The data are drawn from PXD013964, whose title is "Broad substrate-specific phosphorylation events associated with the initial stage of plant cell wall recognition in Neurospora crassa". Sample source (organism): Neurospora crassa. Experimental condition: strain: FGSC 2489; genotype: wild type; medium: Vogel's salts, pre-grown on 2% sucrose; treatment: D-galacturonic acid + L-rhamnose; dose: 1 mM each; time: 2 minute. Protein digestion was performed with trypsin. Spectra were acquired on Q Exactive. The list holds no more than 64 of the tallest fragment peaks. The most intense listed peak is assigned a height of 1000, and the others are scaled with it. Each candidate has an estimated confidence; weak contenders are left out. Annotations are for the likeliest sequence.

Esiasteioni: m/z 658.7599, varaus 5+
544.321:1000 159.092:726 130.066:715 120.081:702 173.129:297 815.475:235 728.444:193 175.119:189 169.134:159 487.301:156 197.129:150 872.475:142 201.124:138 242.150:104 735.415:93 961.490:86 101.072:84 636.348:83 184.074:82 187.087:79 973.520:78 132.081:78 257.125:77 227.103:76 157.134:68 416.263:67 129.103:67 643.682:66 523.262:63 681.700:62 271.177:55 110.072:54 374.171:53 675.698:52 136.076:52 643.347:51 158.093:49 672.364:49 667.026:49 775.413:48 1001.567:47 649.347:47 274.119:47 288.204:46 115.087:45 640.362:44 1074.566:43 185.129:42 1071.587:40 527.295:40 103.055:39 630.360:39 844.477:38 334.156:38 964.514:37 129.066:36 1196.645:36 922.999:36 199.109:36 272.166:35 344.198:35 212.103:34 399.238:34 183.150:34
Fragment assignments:
Imm-Q	101.072
Imm-H	110.072
Imm-F	120.081
GA internal	129.066
AL-CO internal	157.134
y1-NH3	158.093
Imm-W	159.092
PV-CO internal	169.134
a2	173.129
y1	175.119
AL internal	185.129
PV internal	197.129
TP internal	199.109
b2	201.124
PN internal	212.103
PE internal	227.103
QL internal	242.150
GAQ internal	257.125
y2-NH3	271.177
WS internal	274.119
y2	288.204
FW internal	334.156
PVF internal	344.198
PEF internal	374.171
y3-NH3	399.238
y3	416.263
y4	487.301
b5	523.262
y5-NH3	527.295
y5	544.321
b6	636.348
b17(3+)	649.347
b18(3+)	681.700
y7	728.444
b7	735.415
y8	815.475
a8	844.477
b8	872.475
b16(2+)	922.999
b17-H2O(2+)	964.514
b17(2+)	973.520
b19(2+)	1071.587
Rank 1: TVANHIVHPNLKPEFFTPVFWSALGAQLR (0.99)
PTMs: none
Elemental formula: C156H233N41O38
Explained intensity: 76%
Bond coverage: 16 of 28
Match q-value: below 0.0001
Source protein: Rubredoxin-NAD(+) reductase (NCU05850, Q7S558)
Protein's organism: Neurospora crassa